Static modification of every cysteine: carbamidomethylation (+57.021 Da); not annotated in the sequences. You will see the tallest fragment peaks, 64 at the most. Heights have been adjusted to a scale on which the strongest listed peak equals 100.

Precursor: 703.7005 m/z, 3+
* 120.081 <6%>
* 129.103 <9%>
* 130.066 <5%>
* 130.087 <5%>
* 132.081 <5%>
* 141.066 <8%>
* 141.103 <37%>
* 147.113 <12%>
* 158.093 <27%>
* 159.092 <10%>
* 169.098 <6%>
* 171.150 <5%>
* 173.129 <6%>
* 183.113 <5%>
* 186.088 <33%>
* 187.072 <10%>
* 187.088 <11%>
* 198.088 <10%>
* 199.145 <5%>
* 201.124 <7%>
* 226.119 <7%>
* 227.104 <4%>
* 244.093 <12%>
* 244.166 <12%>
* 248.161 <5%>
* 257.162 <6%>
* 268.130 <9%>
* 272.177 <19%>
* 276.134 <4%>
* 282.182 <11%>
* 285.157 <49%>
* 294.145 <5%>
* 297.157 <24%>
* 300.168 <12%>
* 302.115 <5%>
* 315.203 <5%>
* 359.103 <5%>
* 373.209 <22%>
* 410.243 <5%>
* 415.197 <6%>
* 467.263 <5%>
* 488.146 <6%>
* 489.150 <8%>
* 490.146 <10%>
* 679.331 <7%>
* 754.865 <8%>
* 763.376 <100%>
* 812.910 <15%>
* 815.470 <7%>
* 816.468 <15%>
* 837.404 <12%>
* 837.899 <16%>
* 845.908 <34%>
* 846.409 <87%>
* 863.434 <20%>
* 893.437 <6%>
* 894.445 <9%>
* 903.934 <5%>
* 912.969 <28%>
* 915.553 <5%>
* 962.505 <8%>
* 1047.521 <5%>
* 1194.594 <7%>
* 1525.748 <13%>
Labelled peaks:
ion	m/z
imm. F	120.081
y1-18	129.103
y1-17	130.087
int(PA-28)	141.103
y1	147.113
a2	158.093
int(PA)	169.098
int(VV-28)	171.150
int(VT-28)	173.129
int(VT-18)	183.113
b2	186.088
int(VV)	199.145
int(VT)	201.124
y2	248.161
a3	257.162
b3-17	268.130
b3	285.157
b5-18	467.263
y11(2+)	679.331
y13-17(2+)	754.865
y13(2+)	763.376
y14(2+)	812.910
y15(2+)	863.434
y16(2+)	912.969
y17(2+)	962.505
y9	1047.521
y10	1194.594
y13	1525.748
Best match: NAVVTVPAYFNDSQRQATK (99%)
Modified residues: none | Theoretical neutral mass: 2108.0651 Da | Mass error: +6.9 ppm | Matched intensity: 51% | Cleavages seen: 10 of 18 | Source protein: Heat shock cognate 71 kDa protein (HSPA8, P11142) | Organism: Homo sapiens | Residues whose order the peaks leave open: N1-A2, P7-A8, N11-A17

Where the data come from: Sample organism: Homo sapiens. Experimental condition: material: colorectal tissue, microdissected cells (FFPE); clinical group: cancer. For these spectra the fragmentation method was HCD.